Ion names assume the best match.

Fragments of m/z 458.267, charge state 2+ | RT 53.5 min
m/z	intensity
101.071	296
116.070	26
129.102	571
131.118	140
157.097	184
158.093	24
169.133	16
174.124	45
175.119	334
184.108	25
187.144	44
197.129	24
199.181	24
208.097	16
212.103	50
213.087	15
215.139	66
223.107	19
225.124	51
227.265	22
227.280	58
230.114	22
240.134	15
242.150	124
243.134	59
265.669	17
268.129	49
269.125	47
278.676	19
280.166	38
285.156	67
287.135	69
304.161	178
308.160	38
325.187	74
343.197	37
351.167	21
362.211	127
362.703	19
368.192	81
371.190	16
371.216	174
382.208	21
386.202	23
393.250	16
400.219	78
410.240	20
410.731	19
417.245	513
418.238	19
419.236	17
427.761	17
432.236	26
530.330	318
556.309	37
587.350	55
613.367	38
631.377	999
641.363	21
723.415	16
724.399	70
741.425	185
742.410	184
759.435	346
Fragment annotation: {"y1 +R": 175.119, "y2 +E": 304.161, "y3 +I": 417.245, "y4 +I": 530.330, "y4++": 265.669, "y5 +T": 631.377, "y6 +Q": 759.435, "b1 +(carb)-L": 157.097, "b2 +Q": 285.156, "b3 +T": 386.202, "y1-NH3": 158.093, "y2-NH3": 287.135, "y3-NH3": 400.219, "y5-H2O": 613.367, "y6-NH3": 742.410, "y6-H2O++": 371.216, "b2-NH3": 268.129, "b3-H2O": 368.192, "a1": 129.102, "internal TI-CO": 187.144, "internal TI-H2O": 197.129, "internal QT-H2O": 212.103, "internal TI": 215.139, "internal IE-H2O": 225.124, "internal QT": 230.114, "internal IE": 243.134, "internal QTI-H2O": 325.187, "internal QTI": 343.197, "immonium Q": 101.071}
Best match: (carb)-LQTIIER - high, 90%
Chemical formula: C39H70N12O13
Theoretical neutral mass: 914.5185 Da
Backbone bonds with an ion: 6 of 6
Observed mass: 914.519 Da
Order not shown by the fragments: none

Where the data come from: Digestion protease: trypsin. The technique used to fragment the peptides was HCD.